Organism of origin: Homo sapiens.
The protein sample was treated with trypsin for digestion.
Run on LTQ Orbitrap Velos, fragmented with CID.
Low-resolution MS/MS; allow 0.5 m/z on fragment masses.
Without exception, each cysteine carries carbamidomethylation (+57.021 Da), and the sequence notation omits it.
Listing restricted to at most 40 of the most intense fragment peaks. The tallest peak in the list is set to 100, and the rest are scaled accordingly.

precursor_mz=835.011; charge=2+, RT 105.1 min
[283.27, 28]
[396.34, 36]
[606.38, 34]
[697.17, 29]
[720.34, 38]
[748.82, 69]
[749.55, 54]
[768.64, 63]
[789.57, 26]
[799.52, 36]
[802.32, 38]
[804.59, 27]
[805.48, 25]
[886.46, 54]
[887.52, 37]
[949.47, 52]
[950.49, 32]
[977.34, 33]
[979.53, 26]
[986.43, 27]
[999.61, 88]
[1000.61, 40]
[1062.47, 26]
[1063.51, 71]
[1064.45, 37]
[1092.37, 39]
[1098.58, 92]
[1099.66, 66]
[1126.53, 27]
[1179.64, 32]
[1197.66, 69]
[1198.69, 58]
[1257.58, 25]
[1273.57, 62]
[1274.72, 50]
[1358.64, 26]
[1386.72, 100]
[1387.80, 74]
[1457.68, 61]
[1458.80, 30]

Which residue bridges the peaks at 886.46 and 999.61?
Gap 113.15: leucine or isoleucine (L/I), residue mass 113.08.

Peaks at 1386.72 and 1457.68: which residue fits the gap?
The difference is 70.96, which corresponds to alanine (A), residue mass 71.04.

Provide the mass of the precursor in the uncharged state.
1668.007 Da. Working: subtract the proton mass 1.00728 from the m/z, then multiply by 2.

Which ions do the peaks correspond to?
283.27 -> y3 +AGK(+8.01); 396.34 -> y4 +I; 606.38 -> y6 +PL; 720.34 -> y7 +N; 886.46 -> y8 +R(+10.01); 999.61 -> y9 +L; 1098.58 -> y10 +V; 1197.66 -> y11 +V; 949.47 -> b9; 1063.51 -> b10 +N; 1273.57 -> b12 +PL; 1386.72 -> b13 +I; 1457.68 -> b14 +A; 1358.64 -> a13; 887.52 -> y8 iso1; 950.49 -> b9 iso1; 1000.61 -> y9 iso1; 1064.45 -> b10 iso1; 1099.66 -> y10 iso1; 1198.69 -> y11 iso1; 1274.72 -> b12 iso1; 1387.80 -> b13 iso1; 1458.80 -> b14 iso1

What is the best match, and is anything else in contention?
GDSVIVVLR(+10.01)NPLIAGK(+8.01) (prob. 0.99)

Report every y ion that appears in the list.
y3, y4, y6, y7, y8, y9, y10 and y11.